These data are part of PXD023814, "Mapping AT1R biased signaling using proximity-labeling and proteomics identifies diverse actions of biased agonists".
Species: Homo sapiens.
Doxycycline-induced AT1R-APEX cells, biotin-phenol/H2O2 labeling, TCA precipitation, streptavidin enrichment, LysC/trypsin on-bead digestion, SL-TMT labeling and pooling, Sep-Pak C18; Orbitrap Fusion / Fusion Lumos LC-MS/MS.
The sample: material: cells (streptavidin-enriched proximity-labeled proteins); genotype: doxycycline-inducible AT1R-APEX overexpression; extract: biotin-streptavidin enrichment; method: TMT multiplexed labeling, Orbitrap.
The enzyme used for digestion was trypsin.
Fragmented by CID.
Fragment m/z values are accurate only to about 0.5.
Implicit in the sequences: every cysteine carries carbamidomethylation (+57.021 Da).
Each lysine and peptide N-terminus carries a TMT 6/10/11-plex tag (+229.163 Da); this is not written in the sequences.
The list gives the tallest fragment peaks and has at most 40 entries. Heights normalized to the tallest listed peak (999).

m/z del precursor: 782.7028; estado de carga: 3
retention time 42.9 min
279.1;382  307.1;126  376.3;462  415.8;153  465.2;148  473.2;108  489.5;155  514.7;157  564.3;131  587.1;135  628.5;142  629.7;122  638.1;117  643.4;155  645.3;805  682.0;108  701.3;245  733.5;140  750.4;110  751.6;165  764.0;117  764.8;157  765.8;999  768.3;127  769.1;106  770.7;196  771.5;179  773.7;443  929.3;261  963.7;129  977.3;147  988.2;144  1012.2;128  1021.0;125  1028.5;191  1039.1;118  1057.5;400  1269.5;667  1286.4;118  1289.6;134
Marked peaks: 307.1 y2 +QC; 682.0 y5 +DFI; 1057.5 y8 +PYD; 415.8 b6^2; 929.3 b7 +V; 1028.5 b8 +V; 1289.6 b10 +NF; 645.3 b4 or b10^2
Candidate: DTAQQGVVNFPYDDFIQC
ID confidence: probable
Could also be: nothing close
PTMs: only the fixed ones
Formula: C101[13C]4H153N24[15N]O34S
Mass error: +1.2 ppm
Explained intensity: 24%
Bonds covered: 6 of 17
Protein: Sorcin (SRI, P30626)
Cleavage: one end was not made by the enzyme
Stretches of unproven order: D1-G6, N9-F10, P11-D13, D14-I16, Q17-C18